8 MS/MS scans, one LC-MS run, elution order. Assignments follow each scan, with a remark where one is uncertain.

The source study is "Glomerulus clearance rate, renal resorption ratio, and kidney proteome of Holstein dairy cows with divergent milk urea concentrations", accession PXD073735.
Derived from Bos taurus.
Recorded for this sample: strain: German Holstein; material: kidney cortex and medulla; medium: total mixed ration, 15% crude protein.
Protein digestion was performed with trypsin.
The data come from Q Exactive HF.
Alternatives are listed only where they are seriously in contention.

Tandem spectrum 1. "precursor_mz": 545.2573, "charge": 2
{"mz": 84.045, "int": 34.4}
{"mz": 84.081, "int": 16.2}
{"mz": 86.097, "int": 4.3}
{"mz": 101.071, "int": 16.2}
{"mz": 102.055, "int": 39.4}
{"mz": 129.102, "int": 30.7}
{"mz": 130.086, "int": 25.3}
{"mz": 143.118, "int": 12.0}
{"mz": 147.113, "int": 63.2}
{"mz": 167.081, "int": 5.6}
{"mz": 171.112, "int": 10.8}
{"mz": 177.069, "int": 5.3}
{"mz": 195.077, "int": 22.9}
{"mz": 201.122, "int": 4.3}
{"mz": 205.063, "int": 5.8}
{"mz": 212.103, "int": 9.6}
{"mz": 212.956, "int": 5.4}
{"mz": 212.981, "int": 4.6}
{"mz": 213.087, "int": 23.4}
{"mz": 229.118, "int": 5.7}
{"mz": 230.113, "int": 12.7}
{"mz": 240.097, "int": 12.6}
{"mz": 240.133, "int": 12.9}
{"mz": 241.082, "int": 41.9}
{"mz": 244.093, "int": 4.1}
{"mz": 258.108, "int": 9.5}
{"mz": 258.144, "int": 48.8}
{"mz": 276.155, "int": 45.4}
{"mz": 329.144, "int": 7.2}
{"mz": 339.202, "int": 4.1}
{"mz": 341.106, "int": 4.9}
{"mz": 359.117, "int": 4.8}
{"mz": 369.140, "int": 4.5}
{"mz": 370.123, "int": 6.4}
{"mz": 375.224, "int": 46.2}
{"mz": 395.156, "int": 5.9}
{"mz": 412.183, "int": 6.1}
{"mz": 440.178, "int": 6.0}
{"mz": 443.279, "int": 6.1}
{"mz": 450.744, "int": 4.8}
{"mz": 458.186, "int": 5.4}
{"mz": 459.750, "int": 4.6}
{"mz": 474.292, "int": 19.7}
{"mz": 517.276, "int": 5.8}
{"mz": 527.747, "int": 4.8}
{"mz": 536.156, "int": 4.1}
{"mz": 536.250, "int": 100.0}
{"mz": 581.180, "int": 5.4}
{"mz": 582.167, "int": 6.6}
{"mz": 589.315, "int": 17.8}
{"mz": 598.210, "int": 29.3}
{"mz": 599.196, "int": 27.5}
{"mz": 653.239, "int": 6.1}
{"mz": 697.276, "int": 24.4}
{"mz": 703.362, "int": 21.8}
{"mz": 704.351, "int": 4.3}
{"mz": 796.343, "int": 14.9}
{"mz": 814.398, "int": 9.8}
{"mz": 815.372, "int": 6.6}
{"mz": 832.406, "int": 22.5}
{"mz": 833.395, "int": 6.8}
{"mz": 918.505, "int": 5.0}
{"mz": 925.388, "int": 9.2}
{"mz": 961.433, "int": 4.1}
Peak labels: 147.113 = y_1, 276.155 = y_2, 375.224 = y_3, 474.292 = y_4, 589.315 = y_5, 703.362 = y_6, 832.406 = y_7, 258.108 = b_2, 129.102 = y_1-H2O, 130.086 = y_1-NH3, 258.144 = y_2-H2O, 814.398 = y_7-H2O, 815.372 = y_7-NH3, 240.097 = b_2-H2O, 241.082 = b_2-NH3, 369.140 = b_3-H2O, 370.123 = b_3-NH3, 598.210 = b_5-H2O, 599.196 = b_5-NH3, 697.276 = b_6-H2O, 796.343 = b_7-H2O, 925.388 = b_8-H2O, 101.071 = a_1, 230.113 = a_2, 536.250 = p-H2O^2, 201.122 = int(VE-CO), 229.118 = int(VE), 244.093 = int(EN), 329.144 = int(NDV), 359.117 = int(END), 458.186 = int(ENDV), 84.045 = E-H2O immonium, 84.081 = K-NH3 immonium, 102.055 = E immonium
ID: QEENDVVEK - firm
Observed mass: 1088.500 Da

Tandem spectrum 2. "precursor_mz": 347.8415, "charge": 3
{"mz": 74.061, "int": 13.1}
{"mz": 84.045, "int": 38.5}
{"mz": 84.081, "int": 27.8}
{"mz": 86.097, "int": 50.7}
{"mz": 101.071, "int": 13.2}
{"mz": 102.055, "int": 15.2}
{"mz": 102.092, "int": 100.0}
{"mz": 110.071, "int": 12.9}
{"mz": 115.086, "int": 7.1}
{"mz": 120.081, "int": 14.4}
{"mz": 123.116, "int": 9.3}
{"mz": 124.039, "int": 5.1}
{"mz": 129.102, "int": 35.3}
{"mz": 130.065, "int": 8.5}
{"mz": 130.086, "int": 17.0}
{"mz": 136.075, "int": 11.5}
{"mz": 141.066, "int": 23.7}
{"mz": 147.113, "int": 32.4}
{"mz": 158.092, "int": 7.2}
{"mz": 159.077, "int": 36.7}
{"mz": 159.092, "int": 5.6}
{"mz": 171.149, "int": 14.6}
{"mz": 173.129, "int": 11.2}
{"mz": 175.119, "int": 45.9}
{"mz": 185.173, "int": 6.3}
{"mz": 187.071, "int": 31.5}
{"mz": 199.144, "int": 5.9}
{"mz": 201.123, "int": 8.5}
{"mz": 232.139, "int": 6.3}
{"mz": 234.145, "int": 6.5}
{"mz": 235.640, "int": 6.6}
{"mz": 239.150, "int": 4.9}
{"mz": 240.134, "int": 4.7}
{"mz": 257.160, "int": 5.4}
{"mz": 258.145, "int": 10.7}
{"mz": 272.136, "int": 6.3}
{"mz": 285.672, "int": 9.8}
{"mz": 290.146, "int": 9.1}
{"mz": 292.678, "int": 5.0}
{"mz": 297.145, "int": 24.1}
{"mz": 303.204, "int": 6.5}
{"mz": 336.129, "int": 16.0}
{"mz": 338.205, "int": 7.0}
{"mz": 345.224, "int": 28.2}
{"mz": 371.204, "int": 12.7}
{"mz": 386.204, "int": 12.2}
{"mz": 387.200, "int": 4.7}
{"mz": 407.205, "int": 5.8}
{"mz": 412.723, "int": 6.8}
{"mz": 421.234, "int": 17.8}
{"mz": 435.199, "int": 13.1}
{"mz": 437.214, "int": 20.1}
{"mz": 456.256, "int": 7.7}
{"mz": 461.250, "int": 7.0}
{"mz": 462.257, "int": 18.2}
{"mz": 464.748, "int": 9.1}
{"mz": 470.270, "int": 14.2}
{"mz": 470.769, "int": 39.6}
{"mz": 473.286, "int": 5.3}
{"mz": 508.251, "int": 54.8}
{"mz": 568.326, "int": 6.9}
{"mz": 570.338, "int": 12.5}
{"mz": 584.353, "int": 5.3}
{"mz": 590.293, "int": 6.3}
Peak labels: 147.113 = y_1, 74.061 = y_1^2, 590.293 = y_4, 129.102 = y_1-H2O, 130.086 = y_1-NH3, 257.160 = y_2-H2O, 258.145 = y_2-NH3, 386.204 = y_3-H2O, 336.129 = b_3-NH3, 435.199 = b_4-NH3, 101.071 = a_1, 84.045 = E-H2O immonium, 84.081 = K-NH3 immonium, 102.055 = E immonium, 110.071 = H immonium, 159.092 = W immonium
ID: QSHVWEQK - fair
Observed mass: 1040.503 Da

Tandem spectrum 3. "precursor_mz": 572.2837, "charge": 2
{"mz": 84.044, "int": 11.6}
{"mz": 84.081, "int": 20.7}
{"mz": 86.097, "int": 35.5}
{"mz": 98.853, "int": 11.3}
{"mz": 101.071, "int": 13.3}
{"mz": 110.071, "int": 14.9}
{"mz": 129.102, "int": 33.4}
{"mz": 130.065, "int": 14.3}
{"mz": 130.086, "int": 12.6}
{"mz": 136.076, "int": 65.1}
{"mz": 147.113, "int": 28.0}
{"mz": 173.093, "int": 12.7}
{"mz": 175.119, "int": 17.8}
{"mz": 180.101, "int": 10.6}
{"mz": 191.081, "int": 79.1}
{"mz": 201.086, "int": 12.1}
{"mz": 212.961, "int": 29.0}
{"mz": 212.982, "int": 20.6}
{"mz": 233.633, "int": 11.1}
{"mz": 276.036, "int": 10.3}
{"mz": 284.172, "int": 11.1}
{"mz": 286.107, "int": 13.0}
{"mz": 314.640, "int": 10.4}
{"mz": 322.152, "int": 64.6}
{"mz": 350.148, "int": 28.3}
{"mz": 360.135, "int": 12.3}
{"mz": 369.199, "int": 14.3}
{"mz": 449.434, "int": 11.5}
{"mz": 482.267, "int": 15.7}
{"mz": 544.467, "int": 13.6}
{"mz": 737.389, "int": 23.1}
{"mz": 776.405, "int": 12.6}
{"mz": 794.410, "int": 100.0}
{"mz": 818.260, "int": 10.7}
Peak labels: 147.113 = y_1, 284.172 = y_2, 482.267 = y_4, 737.389 = y_7, 369.199 = y_7^2, 794.410 = y_8, 350.148 = b_2, 129.102 = y_1-H2O, 130.086 = y_1-NH3, 776.405 = y_8-H2O, 322.152 = a_2, 84.081 = K-NH3 immonium, 110.071 = H immonium, 136.076 = Y immonium
ID: YWGPASPTHK - firm
Observed mass: 1142.553 Da

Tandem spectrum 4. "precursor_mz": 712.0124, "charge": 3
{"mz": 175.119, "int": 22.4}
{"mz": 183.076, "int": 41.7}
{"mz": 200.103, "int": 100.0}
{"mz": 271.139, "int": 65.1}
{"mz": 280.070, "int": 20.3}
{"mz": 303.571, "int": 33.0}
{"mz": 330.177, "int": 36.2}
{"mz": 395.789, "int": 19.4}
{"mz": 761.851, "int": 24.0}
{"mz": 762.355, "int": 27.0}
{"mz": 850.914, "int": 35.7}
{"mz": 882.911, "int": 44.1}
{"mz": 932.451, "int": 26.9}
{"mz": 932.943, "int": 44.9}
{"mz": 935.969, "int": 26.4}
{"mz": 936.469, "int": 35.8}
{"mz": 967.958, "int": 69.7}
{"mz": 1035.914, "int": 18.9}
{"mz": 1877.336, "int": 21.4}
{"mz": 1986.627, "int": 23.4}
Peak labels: 175.119 = y_1, 761.851 = y_12^2, 882.911 = y_14^2, 932.451 = y_15^2, 967.958 = y_16^2, 200.103 = b_2, 271.139 = b_3, 850.914 = y_14-CH4SO^2, 935.969 = y_16-CH4SO^2, 183.076 = b_2-NH3, 762.355 = y_12^2 13C, 936.469 = y_16-CH4SO^2 13C
ID: AQAVLEEDHYGM(ox)EDVKKR - good
Observed mass: 2133.015 Da

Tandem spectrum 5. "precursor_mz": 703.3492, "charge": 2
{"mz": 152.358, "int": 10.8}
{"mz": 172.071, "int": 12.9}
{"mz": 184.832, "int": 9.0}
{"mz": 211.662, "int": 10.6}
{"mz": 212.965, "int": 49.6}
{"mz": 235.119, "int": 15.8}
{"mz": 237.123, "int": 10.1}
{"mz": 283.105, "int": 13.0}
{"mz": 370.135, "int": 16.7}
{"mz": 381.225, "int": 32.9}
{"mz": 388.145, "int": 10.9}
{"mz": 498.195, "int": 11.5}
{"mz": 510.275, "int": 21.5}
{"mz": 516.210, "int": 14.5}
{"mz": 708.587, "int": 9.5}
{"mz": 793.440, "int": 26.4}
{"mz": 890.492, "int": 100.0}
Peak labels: 381.225 = y_3, 793.440 = y_7, 890.492 = y_8, 388.145 = b_4, 516.210 = b_5, 370.135 = b_4-H2O, 498.195 = b_5-H2O, 172.071 = int(GN), 235.119 = int(PH), 510.275 = int(PPAML)
ID: ESGNQPPAMLPHK - good
Observed mass: 1404.684 Da

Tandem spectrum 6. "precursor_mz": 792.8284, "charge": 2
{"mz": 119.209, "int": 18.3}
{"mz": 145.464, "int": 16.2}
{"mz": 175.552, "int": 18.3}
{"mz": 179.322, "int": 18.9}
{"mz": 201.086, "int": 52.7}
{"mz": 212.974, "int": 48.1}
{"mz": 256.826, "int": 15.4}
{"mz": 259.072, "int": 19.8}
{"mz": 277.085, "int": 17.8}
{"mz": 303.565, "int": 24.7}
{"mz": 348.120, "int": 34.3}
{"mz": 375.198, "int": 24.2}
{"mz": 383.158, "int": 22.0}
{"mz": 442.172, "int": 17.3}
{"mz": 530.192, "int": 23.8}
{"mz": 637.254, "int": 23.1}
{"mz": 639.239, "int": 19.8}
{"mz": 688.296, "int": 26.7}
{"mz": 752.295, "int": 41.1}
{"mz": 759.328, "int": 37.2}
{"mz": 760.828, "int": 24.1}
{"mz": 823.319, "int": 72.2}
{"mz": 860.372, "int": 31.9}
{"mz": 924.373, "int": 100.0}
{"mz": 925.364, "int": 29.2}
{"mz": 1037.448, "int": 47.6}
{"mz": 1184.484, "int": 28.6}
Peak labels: 375.198 = y_3, 637.254 = y_5, 752.295 = y_6, 823.319 = y_7, 924.373 = y_8, 1037.448 = y_9, 1184.484 = y_10, 201.086 = b_2, 860.372 = y_8-CH4SO, 383.158 = b_4-H2O, 530.192 = b_5-H2O, 760.828 = p-CH4SO^2, 259.072 = int(EM(ox)-H2O), 277.085 = int(EM(ox)), 348.120 = int(AEM(ox))
ID: EAAEM(ox)LTADM(ox)DAER - firm
Observed mass: 1583.642 Da

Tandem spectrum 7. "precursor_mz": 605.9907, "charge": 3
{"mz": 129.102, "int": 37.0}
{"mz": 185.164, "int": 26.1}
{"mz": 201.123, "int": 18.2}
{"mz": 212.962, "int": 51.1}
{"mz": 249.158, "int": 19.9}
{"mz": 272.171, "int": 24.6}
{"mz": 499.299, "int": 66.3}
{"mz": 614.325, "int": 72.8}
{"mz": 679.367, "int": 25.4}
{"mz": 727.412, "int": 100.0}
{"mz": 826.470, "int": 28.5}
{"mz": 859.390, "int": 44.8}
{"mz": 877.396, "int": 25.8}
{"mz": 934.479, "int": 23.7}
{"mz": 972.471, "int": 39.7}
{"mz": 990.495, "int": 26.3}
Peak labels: 272.171 = y_2, 499.299 = y_4, 614.325 = y_5, 727.412 = y_6, 826.470 = y_7, 877.396 = b_7, 990.495 = b_8, 859.390 = b_7-H2O, 972.471 = b_8-H2O
ID: EGYLREELVLDNIPR - good
Observed mass: 1814.950 Da

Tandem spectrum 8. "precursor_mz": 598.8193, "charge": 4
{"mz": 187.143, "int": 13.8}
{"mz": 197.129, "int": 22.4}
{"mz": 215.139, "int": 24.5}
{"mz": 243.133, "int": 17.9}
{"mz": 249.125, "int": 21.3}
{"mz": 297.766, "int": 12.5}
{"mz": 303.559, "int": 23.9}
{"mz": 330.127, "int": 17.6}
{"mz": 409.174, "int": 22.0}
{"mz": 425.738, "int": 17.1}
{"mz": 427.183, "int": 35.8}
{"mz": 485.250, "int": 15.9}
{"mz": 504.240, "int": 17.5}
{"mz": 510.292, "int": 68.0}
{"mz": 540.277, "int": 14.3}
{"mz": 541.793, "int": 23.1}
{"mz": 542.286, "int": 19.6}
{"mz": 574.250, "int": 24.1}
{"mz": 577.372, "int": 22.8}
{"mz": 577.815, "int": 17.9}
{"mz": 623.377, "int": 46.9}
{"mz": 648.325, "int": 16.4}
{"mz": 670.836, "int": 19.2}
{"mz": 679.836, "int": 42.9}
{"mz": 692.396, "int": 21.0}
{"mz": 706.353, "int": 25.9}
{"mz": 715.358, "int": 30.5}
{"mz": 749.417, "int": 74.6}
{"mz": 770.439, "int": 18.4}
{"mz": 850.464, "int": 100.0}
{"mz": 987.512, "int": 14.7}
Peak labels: 577.372 = y_5, 692.396 = y_6, 749.417 = y_7, 850.464 = y_8, 425.738 = y_8^2, 987.512 = b_8, 679.836 = b_11^2, 715.358 = b_12^2, 485.250 = b_8-H2O^2, 541.793 = b_9-H2O^2, 542.286 = b_9-NH3^2, 670.836 = b_11-H2O^2, 706.353 = b_12-H2O^2, 249.125 = a_2, 187.143 = int(IT-CO), 197.129 = int(IT-H2O), 215.139 = int(IT), 243.133 = int(LE), 330.127 = int(EEA)
ID: EFKGQHFILEEAITGDFALVK - good
Observed mass: 2391.248 Da